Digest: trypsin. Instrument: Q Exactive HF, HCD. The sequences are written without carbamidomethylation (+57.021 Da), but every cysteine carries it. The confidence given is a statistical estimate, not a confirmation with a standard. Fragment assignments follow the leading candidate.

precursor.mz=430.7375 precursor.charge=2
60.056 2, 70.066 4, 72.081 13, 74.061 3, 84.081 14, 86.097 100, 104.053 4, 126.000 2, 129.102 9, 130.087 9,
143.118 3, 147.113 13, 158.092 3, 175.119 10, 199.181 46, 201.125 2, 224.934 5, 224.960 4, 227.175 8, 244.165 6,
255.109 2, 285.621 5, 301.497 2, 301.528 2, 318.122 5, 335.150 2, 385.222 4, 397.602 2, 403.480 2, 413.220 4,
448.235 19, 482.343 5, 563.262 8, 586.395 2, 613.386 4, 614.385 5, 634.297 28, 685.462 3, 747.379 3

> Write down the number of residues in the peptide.
Residues: 7.

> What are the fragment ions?
86.097 [immonium L/I] | 158.092 [y1-17] | 175.119 [y1] | 199.181 [a2] | 227.175 [b2] | 318.122 [y2-17] | 335.150 [y2] | 448.235 [y3] | 563.262 [y4] | 634.297 [y5] | 747.379 [y6]

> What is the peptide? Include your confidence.
LLADICR
Conf.: 99%

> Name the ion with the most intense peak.
The signal at m/z 86.097 corresponds to immonium L/I, namely the immonium ion of leucine or isoleucine.

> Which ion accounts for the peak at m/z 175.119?
Ion y1 is the peak at m/z 175.119: the last residue (R), charge 1+.